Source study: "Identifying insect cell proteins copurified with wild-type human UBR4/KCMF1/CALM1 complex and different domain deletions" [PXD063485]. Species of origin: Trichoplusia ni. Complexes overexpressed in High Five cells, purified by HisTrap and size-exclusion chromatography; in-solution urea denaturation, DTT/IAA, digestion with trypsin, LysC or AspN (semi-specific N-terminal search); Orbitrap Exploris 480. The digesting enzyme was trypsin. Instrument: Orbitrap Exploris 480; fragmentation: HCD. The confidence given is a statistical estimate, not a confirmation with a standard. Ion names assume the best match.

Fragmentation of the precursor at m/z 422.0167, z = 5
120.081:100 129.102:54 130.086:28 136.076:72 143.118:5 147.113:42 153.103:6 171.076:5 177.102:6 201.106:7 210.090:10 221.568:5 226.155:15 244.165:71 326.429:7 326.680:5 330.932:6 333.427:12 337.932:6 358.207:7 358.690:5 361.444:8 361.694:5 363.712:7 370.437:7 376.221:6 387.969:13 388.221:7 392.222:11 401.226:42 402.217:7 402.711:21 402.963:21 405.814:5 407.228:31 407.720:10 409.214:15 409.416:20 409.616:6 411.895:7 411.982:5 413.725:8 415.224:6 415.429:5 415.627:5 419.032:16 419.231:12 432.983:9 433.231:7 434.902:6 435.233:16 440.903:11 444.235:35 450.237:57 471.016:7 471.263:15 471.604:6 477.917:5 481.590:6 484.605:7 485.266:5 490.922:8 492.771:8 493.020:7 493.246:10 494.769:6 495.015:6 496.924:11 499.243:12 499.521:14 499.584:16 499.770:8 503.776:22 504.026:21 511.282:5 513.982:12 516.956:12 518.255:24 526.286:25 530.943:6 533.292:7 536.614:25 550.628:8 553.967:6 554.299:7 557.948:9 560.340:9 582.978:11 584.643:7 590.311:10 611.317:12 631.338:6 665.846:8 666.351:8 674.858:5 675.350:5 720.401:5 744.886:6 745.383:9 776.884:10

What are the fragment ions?
- 147.113: y1 +K
- 244.165: y2 +P
- 407.228: y3 +Y
- 554.299: y4 +F
- 611.317: y5 +G
- 407.720: b7^2+
- 402.217: b10^3+ +PRH
- 631.338: b11^2+ +G
- 674.858: b12^2+ +S
- 450.237: b12^3+
- 499.243: b13^3+ +M[Oxidation]
- 776.884: b14^2+ +G
- 518.255: b14^3+
- 129.102: y1-H2O
- 130.086: y1-NH3
- 226.155: y2-H2O
- 665.846: b12-H2O^2+
- 666.351: b12-NH3^2+
- 409.214: precursor-CH4SO^5+
- 120.081: Imm-F
- 136.076: Imm-Y
- 409.416: precursor-CH4SO^5+ isotope
- 409.616: precursor-CH4SO^5+ 2nd isotope

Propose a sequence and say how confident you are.
SHRKFSAPRHGSM[Oxidation]GFYPK
P(correct): 0.99

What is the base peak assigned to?
The ion at m/z 120.081 is Imm-F, corresponding to the immonium ion of phenylalanine.

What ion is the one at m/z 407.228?
That's y3 at m/z 407.228, in other words the last 3 residues (YPK), charge 1+.